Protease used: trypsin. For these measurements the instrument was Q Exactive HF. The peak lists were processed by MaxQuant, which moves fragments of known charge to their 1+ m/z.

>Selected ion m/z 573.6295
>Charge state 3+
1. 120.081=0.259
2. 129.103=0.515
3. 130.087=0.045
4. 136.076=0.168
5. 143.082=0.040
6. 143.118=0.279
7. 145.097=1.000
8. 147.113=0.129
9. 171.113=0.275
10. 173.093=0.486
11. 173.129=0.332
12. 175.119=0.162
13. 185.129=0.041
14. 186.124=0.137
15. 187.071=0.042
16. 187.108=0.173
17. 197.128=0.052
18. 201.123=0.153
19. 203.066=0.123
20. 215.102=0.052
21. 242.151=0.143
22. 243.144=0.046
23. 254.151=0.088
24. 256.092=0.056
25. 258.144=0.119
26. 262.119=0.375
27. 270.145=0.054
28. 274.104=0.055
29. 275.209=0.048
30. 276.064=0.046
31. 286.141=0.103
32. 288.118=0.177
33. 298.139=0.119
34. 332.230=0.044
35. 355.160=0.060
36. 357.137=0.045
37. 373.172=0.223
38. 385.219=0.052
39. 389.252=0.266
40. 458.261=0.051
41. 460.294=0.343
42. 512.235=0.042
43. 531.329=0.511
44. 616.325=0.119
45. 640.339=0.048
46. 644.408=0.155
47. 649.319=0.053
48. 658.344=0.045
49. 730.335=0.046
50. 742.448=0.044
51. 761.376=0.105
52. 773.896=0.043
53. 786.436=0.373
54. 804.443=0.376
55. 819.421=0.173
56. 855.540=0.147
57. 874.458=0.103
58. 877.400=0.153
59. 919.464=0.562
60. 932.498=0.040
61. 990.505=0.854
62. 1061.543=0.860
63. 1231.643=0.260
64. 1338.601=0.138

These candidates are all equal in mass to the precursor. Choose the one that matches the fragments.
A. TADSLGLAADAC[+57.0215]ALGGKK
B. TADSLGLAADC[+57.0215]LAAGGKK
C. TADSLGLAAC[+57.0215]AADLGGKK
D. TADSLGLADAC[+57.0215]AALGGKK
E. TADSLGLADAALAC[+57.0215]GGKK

B. Tally of matched b and y ions: 14 for A, 17 for B, 13 for C, 14 for D and 13 for E.

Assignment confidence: 99%
Fragment annotation: 147.113 [y1+], 275.209 [y2+], 332.230 [y3+], 389.252 [y4+], 460.294 [y5+], 531.329 [y6+], 644.408 [y7+], 804.443 [y8+], 919.464 [y9+], 990.505 [y10+], 1061.543 [y11+], 1231.643 [y13+], 616.325 [y13++], 773.896 [y16++], 173.093 [b2+], 288.118 [b3+], 658.344 [b7+], 129.103 [y1-H2O+], 130.087 [y1-NH3+], 357.137 [b4-H2O+], 640.339 [b7-H2O+], 145.097 [a2+], 143.082 [internal AA], 143.118 [internal LG-CO], 171.113 [internal LG], 173.129 [internal SL-CO], 185.129 [internal LA], 186.124 [internal GK], 187.071 [internal AD], 201.123 [internal SL], 203.066 [internal DS], 242.151 [internal GLA], 243.144 [internal GGK], 256.092 [internal ADS-H2O], 258.144 [internal SLG], 274.104 [internal ADS], 276.064 [internal DC[+57.0215]], 373.172 [internal DSLG]